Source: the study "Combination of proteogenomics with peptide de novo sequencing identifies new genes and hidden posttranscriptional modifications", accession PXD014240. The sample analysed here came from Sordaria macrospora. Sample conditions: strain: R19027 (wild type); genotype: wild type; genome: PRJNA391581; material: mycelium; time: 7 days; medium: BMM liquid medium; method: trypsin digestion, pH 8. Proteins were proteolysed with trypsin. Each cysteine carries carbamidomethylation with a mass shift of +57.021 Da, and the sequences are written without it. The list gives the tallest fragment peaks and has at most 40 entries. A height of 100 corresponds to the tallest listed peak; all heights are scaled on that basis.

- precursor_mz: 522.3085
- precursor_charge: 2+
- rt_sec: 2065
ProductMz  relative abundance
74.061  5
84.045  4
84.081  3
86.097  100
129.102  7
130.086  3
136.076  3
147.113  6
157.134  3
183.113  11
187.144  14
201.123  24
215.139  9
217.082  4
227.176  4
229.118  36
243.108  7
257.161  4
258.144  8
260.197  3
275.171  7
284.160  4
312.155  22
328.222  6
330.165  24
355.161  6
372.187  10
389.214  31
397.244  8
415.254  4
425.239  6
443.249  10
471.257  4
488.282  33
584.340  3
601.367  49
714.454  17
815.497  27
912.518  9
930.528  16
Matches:
#1 IDTLLVNQK [99%]
PTMs: none; Formula: C46H82N12O15; Intensity explained: 93%; Backbone bonds with an ion: 8 of 8; From protein: N-acetyltransferase domain-containing protein (SMACR_01004, A0A8S8ZUY0); Position in protein: 110-118; Measured neutral mass: 1042.602 Da; Order not fixed by the main ion series: none
Marked peaks: 86.097 = imm(L/I) | 601.367 = y5 | 229.118 = b2 | 488.282 = y4 | 389.214 = y3 | 815.497 = y7 | 330.165 = b3 | 201.123 = a2 | 312.155 = b3-H2O | 714.454 = y6 | 930.528 = y8 | 187.144 = internal TL-CO | 372.187 = y3-NH3 | 443.249 = b4 | 215.139 = internal TL | 912.518 = y8-H2O | 258.144 = y2-NH3 | 243.108 = internal NQ | 129.102 = y1-H2O | 275.171 = y2 | 328.222 = internal TLL | 425.239 = b4-H2O | 147.113 = y1 | 74.061 = imm(T) | 217.082 = internal DT | 227.176 = internal LL | 84.045 = imm(Q-NH3) | 257.161 = y2-H2O | 415.254 = a4 | 471.257 = y4-NH3 | 84.081 = imm(K-NH3) | 584.340 = y5-NH3 | 130.086 = y1-NH3